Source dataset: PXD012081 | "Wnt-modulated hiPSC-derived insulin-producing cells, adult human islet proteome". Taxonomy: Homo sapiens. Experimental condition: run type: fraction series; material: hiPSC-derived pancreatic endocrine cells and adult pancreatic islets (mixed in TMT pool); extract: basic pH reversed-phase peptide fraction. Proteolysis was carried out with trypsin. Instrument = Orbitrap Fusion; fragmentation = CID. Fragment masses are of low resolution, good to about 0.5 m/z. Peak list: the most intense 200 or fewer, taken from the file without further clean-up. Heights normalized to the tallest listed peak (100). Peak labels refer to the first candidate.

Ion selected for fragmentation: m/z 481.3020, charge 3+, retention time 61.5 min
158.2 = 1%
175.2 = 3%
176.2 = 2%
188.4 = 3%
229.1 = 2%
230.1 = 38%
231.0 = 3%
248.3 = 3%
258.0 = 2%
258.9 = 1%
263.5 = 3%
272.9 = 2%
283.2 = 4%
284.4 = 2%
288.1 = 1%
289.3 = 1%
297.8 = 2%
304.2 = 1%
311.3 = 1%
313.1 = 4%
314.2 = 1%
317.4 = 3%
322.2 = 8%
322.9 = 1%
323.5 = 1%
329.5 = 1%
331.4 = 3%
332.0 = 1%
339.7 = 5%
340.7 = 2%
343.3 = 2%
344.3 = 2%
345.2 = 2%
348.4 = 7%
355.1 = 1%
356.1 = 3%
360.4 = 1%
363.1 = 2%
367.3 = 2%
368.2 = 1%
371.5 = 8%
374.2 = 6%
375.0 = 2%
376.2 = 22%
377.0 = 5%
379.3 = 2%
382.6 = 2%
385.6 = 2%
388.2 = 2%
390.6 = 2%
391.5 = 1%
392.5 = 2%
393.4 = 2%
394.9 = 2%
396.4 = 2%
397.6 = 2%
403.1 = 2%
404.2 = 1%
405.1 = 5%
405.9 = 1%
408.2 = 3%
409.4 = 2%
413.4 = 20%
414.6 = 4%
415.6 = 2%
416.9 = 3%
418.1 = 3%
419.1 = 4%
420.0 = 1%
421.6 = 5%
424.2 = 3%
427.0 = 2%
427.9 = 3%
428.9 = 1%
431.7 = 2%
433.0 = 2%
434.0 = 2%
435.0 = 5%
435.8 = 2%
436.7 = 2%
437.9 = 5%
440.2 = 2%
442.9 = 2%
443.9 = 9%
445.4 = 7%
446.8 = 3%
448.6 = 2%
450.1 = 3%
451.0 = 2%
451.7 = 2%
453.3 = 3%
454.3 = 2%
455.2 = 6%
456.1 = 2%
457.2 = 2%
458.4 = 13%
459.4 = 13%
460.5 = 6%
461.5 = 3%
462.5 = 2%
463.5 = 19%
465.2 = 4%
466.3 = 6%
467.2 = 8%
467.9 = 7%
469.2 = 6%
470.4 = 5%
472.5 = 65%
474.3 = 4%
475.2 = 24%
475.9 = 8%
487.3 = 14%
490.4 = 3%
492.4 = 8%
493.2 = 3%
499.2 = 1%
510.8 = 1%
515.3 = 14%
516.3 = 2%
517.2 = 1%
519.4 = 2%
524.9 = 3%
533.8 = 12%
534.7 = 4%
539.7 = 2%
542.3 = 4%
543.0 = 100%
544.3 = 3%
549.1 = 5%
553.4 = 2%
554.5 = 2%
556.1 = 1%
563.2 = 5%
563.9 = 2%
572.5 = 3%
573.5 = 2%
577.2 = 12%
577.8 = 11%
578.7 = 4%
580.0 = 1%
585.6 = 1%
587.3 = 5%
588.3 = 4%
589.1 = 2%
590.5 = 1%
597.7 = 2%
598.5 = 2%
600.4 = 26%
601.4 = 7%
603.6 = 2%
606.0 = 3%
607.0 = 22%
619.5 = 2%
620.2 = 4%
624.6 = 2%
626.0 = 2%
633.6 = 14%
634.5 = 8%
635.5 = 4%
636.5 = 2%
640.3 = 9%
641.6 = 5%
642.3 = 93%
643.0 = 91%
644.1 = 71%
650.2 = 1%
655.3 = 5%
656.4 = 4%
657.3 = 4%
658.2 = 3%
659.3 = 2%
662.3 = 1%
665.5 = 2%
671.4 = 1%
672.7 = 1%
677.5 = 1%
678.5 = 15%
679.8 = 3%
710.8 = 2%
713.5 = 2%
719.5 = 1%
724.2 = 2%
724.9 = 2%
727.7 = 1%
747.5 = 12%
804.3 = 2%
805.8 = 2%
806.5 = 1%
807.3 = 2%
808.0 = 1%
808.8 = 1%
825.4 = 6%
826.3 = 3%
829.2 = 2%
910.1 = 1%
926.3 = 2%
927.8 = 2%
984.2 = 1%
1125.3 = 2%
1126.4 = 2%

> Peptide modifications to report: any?
Yes; a TMT 6/10/11-plex tag on the N-terminus and a TMT 6/10/11-plex tag on K8.

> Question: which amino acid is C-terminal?
Lysine (K).

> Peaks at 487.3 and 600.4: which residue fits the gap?
Gap of 113.1 observed, consistent with residue mass 113.1 for leucine or isoleucine (L/I).

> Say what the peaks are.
[(376.2, "y1 +K(tmt)"), (487.3, "b3 +(tmt)-SGL"), (600.4, "b4 +I"), (747.5, "b5 +F"), (533.8, "b7²⁺ +YR"), (515.3, "y2-NH3"), (678.5, "y3-NH3"), (459.4, "a3"), (377.0, "y1+i"), (516.3, "y2-NH3+i"), (601.4, "b4+i")]

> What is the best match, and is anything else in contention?
(tmt)-SGLIFYRK(tmt)
Chance of being right: 95%

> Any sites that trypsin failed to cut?
1 (after R7).

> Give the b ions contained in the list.
b3, b4, b5 and b7.

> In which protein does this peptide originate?
Serine hydroxymethyltransferase, mitochondrial (SHMT2, P34897), residues 287 to 294.

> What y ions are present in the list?
y1.